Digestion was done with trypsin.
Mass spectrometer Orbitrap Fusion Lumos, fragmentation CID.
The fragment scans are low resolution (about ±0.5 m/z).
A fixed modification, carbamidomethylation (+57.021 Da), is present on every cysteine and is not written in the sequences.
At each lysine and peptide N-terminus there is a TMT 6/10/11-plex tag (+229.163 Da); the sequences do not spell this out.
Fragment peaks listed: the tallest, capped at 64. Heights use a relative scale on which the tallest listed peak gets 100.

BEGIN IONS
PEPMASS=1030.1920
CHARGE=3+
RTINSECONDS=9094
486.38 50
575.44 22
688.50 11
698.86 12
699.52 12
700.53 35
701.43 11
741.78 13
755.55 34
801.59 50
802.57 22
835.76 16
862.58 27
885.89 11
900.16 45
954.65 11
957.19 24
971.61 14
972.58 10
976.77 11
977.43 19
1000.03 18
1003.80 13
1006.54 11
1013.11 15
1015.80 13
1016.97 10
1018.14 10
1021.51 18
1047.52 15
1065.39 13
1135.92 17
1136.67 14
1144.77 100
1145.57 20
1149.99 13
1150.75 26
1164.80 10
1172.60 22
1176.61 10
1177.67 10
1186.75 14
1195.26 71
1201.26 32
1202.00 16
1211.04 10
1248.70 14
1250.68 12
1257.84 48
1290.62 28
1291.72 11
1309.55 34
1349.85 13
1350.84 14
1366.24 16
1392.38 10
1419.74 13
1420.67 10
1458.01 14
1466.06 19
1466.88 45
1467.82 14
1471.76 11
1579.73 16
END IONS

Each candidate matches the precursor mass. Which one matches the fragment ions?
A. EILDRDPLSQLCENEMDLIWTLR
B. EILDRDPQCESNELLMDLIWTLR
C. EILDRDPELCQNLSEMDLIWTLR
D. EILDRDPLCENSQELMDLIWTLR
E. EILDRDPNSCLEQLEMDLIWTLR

A; EILDRDPLSQLCENEMDLIWTLR. Matches among the b and y ions: 25 for A, 17 for B, 17 for C, 17 for D and 18 for E.

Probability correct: 99%
Peak identities:
486.38: b6^2
575.44: y4
688.50: y5
700.53: b4
701.43: b4+i
755.55: b11^2
801.59: y6
802.57: y6+i
835.76: b12^2 or y20^3
900.16: b13^2
954.65: y15^2 or b6-NH3
957.19: b14^2
971.61: b6
972.58: b6+i
1021.51: b15^2
1047.52: y8
1144.77: b17^2
1176.61: y9
1195.26: y19^2
1201.26: b18^2
1248.70: b19-H2O^2
1250.68: b9-H2O
1257.84: b19^2
1290.62: y10
1291.72: y10+i
1309.55: y21^2
1350.84: b20^2
1392.38: b21-H2O^2
1419.74: y11
1420.67: y11+i
1458.01: b22^2
1579.73: y12